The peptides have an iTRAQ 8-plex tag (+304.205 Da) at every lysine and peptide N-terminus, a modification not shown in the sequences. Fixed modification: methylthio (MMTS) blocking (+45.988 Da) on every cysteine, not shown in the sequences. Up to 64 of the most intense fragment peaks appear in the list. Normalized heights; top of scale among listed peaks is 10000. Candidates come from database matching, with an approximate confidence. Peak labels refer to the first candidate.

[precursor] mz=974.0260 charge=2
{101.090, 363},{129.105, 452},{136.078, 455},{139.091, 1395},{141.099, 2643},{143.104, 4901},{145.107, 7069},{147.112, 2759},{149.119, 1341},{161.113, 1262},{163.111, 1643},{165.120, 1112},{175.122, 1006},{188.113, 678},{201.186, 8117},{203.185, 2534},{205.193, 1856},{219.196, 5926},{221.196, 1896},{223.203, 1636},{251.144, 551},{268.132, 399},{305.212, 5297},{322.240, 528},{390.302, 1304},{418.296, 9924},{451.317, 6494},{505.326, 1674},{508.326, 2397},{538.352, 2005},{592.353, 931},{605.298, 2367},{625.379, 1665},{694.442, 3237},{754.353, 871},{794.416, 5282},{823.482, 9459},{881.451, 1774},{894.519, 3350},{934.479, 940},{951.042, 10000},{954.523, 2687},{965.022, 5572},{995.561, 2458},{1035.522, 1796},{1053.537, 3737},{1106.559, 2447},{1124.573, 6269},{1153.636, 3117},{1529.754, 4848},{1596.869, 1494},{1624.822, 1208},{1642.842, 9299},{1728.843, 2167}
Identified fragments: y1 451.32 | y2 538.35 | y3 625.38 | y5 823.48 | y6 894.52 | y7 995.56 | y9 1153.64 | y13 1529.75 | b1 418.30 | b2 505.33 | b5 794.42 | b6 881.45 | b8 1053.54 | b9 1124.57 | b7-H2O 934.48 | b8-H2O 1035.52 | b9-H2O 1106.56 | a1 390.30 | precursor-H2O++ 965.02 | cleaved tag 305.21
Best hit: ISSSDSATAPTSSK (confidence 99%)
Modified residues: only the fixed ones; Molecular formula: C67[13C]14H139N21[15N]2O31; Share of listed intensity explained: 48%; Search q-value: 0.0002; Order not fixed by the main ion series: S3-D5, P10-T11

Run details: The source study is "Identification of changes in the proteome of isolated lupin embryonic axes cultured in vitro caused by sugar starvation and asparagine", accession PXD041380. The study covers Lupinus albus and Lupinus mutabilis. Recorded for this sample: material: embryonic axes; time: 96 h in vitro culture; medium: Heller medium. The sample was digested using trypsin. The instrument was Q Exactive.